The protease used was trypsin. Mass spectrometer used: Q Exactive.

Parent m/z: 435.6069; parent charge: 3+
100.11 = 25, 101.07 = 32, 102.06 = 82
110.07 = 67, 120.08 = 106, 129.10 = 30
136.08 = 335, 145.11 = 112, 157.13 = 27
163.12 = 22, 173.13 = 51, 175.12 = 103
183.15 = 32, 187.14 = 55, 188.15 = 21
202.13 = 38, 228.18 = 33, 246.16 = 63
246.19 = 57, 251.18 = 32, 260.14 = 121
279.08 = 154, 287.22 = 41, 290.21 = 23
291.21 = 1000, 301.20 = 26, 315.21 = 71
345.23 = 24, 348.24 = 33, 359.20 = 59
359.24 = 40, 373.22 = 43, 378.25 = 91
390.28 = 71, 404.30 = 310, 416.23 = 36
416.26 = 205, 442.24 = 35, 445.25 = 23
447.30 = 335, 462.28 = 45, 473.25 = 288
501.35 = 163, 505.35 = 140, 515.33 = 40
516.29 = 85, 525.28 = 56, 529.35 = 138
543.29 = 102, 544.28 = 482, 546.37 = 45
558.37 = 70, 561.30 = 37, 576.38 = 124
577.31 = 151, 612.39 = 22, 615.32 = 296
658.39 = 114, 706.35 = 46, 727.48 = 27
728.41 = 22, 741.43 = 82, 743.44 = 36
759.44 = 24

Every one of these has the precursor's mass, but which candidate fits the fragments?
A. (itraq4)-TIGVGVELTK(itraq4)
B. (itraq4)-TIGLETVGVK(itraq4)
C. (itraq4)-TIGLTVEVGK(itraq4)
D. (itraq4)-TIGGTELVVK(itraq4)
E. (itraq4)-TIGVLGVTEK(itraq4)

B, sequence (itraq4)-TIGLETVGVK(itraq4).

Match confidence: near certain, 99%
Fragment ions:
102.06 immonium E
145.11 whole tag
246.16 b1
291.21 y1
359.24 b2
390.28 y2
416.26 b3
447.30 y3
501.35 a4
529.35 b4
546.37 y4
658.39 b5
741.43 b6-18
759.44 b6